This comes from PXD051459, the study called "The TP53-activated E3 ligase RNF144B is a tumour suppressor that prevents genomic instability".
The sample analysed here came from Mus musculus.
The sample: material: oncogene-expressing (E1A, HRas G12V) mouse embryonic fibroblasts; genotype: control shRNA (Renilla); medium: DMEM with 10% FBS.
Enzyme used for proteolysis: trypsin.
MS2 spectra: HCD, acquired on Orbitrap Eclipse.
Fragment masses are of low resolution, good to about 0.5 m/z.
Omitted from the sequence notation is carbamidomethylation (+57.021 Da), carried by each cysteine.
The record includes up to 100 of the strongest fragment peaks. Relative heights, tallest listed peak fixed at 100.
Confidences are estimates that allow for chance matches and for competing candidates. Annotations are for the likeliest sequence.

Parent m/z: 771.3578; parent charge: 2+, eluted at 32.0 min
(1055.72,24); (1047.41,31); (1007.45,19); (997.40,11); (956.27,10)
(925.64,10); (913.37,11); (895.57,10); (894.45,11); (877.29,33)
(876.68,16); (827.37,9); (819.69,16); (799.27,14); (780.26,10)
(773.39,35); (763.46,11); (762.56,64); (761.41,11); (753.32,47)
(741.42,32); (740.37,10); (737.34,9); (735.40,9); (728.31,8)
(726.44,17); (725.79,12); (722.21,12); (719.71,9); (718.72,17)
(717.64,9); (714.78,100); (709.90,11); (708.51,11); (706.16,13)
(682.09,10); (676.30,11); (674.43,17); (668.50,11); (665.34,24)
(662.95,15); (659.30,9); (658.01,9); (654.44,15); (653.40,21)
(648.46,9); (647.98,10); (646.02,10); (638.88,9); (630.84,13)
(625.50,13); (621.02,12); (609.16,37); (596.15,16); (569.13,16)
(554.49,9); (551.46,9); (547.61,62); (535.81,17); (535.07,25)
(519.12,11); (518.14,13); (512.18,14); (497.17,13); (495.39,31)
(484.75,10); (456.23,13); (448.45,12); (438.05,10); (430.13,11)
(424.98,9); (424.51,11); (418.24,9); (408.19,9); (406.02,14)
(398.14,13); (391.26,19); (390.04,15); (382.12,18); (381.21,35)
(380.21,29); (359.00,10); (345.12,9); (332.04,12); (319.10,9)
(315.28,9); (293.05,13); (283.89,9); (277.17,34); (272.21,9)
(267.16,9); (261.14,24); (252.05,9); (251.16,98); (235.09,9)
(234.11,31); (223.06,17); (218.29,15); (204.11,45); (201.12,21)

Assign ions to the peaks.
- 204.11: y2+
- 319.10: y3+
- 648.46: y6+
- 877.29: y8+
- 1047.41: y10+
- 714.78: y13++
- 251.16: b2+
- 380.21: b3+
- 495.39: b4+
- 665.34: b6+
- 780.26: b7+
- 894.45: b8+
- 1007.45: b9+
- 223.06: a2+
- 762.56: parent-H2O++

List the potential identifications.
LHEDGIDNLSEDGK (99%)

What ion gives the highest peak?
m/z 714.78 corresponds to y13++, i.e. the last 13 residues (HEDGIDNLSEDGK), charge 2+.

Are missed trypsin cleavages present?
No.